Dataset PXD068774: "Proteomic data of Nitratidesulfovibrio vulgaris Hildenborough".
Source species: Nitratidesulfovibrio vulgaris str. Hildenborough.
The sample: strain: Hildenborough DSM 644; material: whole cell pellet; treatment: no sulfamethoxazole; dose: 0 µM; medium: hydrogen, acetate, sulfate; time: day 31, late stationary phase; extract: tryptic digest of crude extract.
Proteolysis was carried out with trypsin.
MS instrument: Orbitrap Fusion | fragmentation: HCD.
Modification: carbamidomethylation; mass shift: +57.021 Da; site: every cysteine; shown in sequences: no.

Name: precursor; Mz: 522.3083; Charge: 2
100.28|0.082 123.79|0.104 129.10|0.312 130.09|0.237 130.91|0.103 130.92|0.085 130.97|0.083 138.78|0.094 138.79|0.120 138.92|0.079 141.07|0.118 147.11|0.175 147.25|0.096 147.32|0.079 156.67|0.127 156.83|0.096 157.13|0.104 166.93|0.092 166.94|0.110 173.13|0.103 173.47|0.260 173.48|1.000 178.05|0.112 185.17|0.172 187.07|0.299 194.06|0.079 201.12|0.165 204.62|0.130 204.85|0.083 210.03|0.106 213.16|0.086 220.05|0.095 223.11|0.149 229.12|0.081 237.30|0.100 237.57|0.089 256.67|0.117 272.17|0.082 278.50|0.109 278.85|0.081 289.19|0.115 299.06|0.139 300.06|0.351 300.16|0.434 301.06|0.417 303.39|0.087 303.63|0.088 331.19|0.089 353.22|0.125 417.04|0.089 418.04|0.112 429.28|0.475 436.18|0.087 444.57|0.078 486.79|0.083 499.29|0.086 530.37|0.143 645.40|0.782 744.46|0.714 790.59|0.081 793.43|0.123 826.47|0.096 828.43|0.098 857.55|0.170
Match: ADLVDKIAAK 99%
Elemental formula: C46H82N12O15
Share of listed intensity explained: 39%
Bond coverage: 8 of 9
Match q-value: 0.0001
Measured neutral mass: 1042.602 Da
Ion assignments:
- 129.10: y1-H2O+
- 130.09: y1-NH3+
- 147.11: y1+
- 187.07: b2+
- 201.12: y2-NH3+
- 289.19: y3+
- 300.16: b3+
- 429.28: y8++
- 486.79: y9++
- 530.37: y5+
- 645.40: y6+
- 744.46: y7+
- 826.47: b8+
- 857.55: y8+